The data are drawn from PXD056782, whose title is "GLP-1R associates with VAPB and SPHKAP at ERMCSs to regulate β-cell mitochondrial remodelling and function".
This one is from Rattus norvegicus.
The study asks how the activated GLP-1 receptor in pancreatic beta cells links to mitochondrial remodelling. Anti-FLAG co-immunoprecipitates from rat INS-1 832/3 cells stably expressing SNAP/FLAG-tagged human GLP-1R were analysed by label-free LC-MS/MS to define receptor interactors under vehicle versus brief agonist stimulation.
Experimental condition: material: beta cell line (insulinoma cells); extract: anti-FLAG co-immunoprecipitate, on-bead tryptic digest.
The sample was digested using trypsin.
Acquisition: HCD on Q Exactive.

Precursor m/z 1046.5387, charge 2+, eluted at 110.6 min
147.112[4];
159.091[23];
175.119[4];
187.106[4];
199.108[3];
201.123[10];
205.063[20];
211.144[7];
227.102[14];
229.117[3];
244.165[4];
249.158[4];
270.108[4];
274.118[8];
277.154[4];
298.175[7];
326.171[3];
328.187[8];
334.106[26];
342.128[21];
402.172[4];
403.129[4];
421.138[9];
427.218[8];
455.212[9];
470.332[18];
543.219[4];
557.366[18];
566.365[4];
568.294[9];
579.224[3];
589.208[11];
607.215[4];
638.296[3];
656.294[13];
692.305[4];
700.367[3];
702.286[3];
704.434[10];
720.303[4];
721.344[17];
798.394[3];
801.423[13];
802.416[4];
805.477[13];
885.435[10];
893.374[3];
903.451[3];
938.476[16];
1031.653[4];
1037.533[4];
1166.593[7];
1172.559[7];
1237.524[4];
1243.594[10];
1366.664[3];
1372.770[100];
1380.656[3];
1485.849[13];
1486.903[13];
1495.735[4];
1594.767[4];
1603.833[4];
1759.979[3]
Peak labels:
y12: 1372.770
b3: 334.106
imm. W: 159.091
int. PED: 342.128
b2: 205.063
y4: 470.332
y5: 557.366
int. PE: 227.102
y13: 1485.849
y7: 805.477
b5-H2O: 589.208
y6: 704.434
int. DL-CO: 201.123
b4: 421.138
int. IPED: 455.212
int. PEDLL: 568.294
int. SW: 274.118
int. IP: 211.144
int. SPI: 298.175
a6: 692.305
b5-CH4SO: 543.219
parent-H2O^2: 1037.533
b6: 720.303
b5: 607.215
y1: 147.112
b4-H2O: 403.129
b3-CH4SO: 270.108
y9: 1031.653
a5: 579.224
int. PE-CO: 199.108
b6-H2O: 702.286
int. DL: 229.117
Ranking: {"M(+15.99)GESWIPEDLLTFSPILK": "99%"}
Precursor mass error: +1.4 ppm
Matched intensity: 67%
Backbone bonds with an ion: 11 of 17
Protein match: COX15 homolog, cytochrome c oxidase assembly protein (Yeast), isoform CRA_a (Cox15, A6JHD6)
Residues: 300-317
Observed mass: 2091.063 Da